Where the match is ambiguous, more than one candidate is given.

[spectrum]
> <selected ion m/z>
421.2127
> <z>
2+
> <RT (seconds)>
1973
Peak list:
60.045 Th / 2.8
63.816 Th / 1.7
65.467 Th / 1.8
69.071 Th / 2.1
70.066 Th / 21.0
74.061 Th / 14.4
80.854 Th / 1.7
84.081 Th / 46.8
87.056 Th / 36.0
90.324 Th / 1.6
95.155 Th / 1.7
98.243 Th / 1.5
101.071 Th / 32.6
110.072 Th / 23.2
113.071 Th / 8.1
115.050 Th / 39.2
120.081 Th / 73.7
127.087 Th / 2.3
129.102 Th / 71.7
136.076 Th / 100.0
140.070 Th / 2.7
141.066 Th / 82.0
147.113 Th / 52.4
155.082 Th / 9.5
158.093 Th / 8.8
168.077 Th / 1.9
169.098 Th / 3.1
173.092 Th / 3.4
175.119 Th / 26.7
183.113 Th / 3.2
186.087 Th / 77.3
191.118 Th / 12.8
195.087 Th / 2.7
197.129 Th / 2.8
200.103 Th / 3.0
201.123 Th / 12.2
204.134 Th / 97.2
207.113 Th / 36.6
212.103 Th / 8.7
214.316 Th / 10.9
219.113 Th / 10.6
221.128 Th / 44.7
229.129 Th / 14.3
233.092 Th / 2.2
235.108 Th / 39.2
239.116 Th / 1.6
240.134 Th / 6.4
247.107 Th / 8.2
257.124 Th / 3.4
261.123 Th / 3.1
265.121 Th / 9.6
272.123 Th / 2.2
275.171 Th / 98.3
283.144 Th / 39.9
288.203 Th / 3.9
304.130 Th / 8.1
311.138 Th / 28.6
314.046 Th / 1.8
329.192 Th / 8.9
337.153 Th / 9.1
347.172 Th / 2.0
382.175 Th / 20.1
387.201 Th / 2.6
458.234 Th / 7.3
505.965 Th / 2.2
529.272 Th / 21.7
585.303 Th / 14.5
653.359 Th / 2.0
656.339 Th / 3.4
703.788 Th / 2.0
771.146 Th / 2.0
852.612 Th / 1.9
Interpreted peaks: K-NH3 immonium = 84.08 | a2 = 87.06 | b2 = 115.05 | F immonium = 120.08 | y1-H2O = 129.10 | Y immonium = 136.08 | y1 = 147.11 | a3 = 158.09 | b3-H2O = 168.08 | b3 = 186.09 | int FA-CO = 191.12 | int GAA = 200.10 | y2 = 204.13 | int AY-CO = 207.11 | int FA = 219.11 | a4 = 229.13 | int AY = 235.11 | b4-H2O = 239.12 | b4 = 257.12 | y3 = 275.17 | int YF-CO = 283.14 | int YF = 311.14 | int AYF = 382.18 | y5 = 585.30 | y6 = 656.34
Proposed sequence: GGAAYFAGK, very strong
Mods: none; Formula: C39H56N10O11; Mass error: -2.6 ppm; Bond coverage: 6 of 8; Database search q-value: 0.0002; Organism: Saccharomyces cerevisiae; Neutral mass: 840.411 Da

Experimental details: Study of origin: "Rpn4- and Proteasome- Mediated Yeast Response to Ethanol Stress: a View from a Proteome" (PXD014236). Species of origin: Saccharomyces cerevisiae. Sample conditions: medium: YPD. The proteins were cleaved with trypsin. Acquisition was done on Q Exactive HF.